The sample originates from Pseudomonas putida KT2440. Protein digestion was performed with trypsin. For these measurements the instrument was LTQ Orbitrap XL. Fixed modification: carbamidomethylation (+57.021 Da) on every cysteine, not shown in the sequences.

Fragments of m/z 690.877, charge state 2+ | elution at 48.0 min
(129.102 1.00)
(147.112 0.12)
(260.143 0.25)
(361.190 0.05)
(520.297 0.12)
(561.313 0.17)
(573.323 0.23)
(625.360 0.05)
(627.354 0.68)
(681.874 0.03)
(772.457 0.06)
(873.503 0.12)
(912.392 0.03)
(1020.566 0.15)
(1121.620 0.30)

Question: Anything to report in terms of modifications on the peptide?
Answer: No, there is none to report.

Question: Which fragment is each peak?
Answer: y1-H2O (129.102); y10 (1121.620); b2 (260.143); y5 (573.323); y10++ (561.313); y9 (1020.566); y1 (147.112); y8 (873.503); y7 (772.457); b3 (361.190); y11++ (625.360); p-H2O++ (681.874)

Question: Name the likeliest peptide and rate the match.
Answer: {"MKTFTAKPETVK": "highly likely"}

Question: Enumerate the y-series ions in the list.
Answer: y1, y5, y7, y8, y9, y10 and y11.

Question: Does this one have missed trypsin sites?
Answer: Missed cleavages: 1; C-terminal to K2.

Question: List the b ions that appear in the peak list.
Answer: b2 and b3.

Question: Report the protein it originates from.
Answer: Large ribosomal subunit protein uL13 (rplM, Q88N97), residues 1 to 12.